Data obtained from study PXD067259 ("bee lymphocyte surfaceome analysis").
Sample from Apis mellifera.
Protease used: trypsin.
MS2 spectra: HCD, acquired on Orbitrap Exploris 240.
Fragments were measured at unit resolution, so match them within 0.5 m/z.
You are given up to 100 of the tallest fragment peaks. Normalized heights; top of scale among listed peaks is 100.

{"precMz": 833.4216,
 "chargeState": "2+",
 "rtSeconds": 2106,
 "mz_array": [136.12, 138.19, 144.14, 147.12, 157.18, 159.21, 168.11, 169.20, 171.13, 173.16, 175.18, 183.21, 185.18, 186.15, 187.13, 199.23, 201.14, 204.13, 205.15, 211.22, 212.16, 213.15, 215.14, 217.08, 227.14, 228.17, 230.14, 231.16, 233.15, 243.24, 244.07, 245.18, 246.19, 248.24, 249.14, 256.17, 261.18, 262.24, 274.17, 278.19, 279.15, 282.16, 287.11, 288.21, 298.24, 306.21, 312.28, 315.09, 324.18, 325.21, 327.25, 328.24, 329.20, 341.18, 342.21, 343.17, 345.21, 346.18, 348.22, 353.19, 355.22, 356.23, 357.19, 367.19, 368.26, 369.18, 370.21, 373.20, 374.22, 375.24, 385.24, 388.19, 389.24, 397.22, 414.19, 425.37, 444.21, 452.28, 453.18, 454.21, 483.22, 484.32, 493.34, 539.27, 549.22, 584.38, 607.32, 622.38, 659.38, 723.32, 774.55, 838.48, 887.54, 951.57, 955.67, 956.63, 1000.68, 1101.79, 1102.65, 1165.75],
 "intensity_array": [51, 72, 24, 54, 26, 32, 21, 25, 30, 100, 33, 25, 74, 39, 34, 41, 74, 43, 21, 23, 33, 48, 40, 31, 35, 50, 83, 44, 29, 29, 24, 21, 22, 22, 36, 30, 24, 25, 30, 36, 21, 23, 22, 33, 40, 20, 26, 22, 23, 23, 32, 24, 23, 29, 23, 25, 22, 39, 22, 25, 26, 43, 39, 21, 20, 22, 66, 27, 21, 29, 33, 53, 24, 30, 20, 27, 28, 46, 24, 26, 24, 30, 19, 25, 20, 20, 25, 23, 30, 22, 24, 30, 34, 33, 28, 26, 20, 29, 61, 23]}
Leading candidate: NDGTLTIIDTGIGM[Oxidation]TK, near certain
Modified residues: oxidation on M14; Theoretical neutral mass: 1664.8291 Da; Cleavages seen: 11 of 15; Species: Apis mellifera; Measured neutral mass: 1664.829 Da; Order not fixed by the main ion series: N1-D2, T6-I7, G11-I12, G13-M14
Peak assignments:
- 147.12: y1
- 248.24: y2
- 452.28: y4
- 622.38: y6
- 723.32: y7
- 838.48: y8
- 951.57: y9
- 1165.75: y11
- 230.14: b2
- 287.11: b3
- 388.19: b4
- 212.16: b2-H2O
- 213.15: b2-NH3
- 370.21: b4-H2O
- 483.22: b5-H2O
- 484.32: b5-NH3
- 584.38: b6-H2O